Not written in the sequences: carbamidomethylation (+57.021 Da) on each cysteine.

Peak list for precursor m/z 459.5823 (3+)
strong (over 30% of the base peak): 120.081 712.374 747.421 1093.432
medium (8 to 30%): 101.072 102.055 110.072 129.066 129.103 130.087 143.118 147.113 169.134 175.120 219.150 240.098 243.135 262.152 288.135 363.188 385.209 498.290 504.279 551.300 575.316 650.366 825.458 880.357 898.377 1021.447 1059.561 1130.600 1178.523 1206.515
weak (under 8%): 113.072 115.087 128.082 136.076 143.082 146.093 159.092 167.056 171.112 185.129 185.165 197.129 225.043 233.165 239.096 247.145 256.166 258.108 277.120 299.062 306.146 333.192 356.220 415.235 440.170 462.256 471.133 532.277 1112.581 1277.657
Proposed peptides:
  VFASFIHALESR, probability 99%
Modified residues: none | Formula: C64H97N17O17 | Calculated monoisotopic mass: 1375.7248 Da | Error: +0.2 ppm | Share of listed intensity explained: 41% | From protein: ATP-dependent RNA helicase, putative (Tb05.3C6.290, Q582D6) | Protein positions: 1066-1077 | Order not shown by the fragments: S4-F5, L9-E10
Labelled peaks: 120.081 (F immonium); 712.374 (y6); 575.316 (y5); 219.150 (a2); 175.120 (y1); 825.458 (y7); 262.152 (y2); 288.135 (internal FAS-H2O); 110.072 (H immonium); 1130.600 (y10); 1059.561 (y9); 504.279 (y4); 102.055 (E immonium); 306.146 (internal FAS); 247.145 (b2); 1112.581 (y10-H2O); 1277.657 (y11)

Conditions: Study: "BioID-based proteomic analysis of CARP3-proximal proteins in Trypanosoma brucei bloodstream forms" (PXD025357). Taxonomy: Trypanosoma brucei. Conditions of this sample: material: cells; time: bloodstream form. Proteins were digested with trypsin. The mass spectrometer used for acquisition was Q Exactive. Multiply charged fragments may be listed at their singly charged m/z, since the data were charge-deconvoluted.